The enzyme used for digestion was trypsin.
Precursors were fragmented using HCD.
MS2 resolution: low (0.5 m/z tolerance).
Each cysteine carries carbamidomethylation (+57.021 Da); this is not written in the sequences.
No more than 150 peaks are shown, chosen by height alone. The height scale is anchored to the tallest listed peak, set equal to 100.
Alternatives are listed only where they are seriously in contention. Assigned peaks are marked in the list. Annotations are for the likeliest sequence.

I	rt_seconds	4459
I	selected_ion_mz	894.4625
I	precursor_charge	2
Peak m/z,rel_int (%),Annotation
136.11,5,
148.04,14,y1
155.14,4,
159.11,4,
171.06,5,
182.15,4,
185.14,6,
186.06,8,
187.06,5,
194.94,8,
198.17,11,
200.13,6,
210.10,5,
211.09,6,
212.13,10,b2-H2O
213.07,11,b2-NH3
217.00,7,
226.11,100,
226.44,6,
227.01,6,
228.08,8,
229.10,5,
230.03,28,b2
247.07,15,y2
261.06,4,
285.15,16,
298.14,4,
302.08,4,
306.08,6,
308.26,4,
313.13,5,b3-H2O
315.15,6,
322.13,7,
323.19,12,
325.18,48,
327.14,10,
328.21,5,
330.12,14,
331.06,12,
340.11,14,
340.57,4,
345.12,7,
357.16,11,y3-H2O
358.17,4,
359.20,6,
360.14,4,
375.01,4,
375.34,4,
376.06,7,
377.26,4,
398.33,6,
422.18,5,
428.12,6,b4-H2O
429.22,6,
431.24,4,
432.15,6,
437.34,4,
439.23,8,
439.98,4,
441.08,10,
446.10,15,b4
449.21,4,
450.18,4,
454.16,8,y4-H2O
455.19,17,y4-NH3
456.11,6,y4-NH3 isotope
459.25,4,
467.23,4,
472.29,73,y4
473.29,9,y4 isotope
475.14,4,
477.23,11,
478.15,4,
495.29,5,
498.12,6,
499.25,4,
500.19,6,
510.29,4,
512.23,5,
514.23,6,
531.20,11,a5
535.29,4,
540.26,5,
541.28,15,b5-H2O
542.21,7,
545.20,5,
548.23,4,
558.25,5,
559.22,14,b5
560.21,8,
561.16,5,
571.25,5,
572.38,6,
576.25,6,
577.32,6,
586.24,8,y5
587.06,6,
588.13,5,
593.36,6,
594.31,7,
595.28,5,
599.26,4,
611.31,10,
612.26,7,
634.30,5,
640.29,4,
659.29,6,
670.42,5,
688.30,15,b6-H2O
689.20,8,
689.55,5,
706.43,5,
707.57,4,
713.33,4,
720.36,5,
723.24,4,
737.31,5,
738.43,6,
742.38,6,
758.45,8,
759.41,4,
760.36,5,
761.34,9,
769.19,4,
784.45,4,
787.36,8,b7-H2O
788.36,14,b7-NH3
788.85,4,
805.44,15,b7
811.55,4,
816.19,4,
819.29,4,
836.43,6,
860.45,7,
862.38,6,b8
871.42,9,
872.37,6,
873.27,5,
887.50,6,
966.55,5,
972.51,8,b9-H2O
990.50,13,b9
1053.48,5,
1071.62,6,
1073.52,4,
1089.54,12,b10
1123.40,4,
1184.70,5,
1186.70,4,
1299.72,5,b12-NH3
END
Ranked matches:
1. TQTDLFVGQVLNPQVE [firm]
Matched intensity: 30%; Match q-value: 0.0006; Peptide ends: one end was not made by the enzyme